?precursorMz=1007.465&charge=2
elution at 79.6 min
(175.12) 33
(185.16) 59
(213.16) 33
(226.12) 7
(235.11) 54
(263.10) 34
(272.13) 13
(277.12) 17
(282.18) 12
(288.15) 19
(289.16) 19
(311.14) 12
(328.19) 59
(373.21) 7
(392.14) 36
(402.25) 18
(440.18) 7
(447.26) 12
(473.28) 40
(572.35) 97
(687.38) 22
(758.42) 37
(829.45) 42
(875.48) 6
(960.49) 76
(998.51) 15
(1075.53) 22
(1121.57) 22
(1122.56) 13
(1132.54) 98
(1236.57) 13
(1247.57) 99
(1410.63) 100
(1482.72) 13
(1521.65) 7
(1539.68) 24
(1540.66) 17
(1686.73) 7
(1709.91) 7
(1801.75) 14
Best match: LVDFEYDGDMAADVALNR (confident, 99%)
Mods: none | Calculated monoisotopic mass: 2012.9150 Da | Bonds covered: 15 of 17 | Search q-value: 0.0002 | Source protein: Allosteric NADP-dependent malic enzyme (SAMN04488557_3471, A0A1I7NTR5) | Measured neutral mass: 2012.915 Da
Annotated peaks:
* 175.12 = y1
* 185.16 = a2
* 213.16 = b2
* 235.11 = internal DF-CO
* 263.10 = internal DF
* 272.13 = y2-NH3
* 277.12 = internal FE
* 289.16 = y2
* 328.19 = b3
* 392.14 = internal DFE
* 402.25 = y3
* 440.18 = internal FEY
* 473.28 = y4
* 572.35 = y5
* 687.38 = y6
* 758.42 = y7
* 829.45 = y8
* 960.49 = y9
* 1132.54 = y11
* 1247.57 = y12
* 1410.63 = y13
* 1539.68 = y14
* 1686.73 = y15

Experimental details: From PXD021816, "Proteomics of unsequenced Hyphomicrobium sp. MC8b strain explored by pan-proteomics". Sample origin: Hyphomicrobium sp. MC8b. Recorded for this sample: strain: MC8b; material: cells; medium: mineral minimal medium; time: exponential phase; genome: PRJEB40967. The proteins had been digested by trypsin. Run on Q Exactive HF.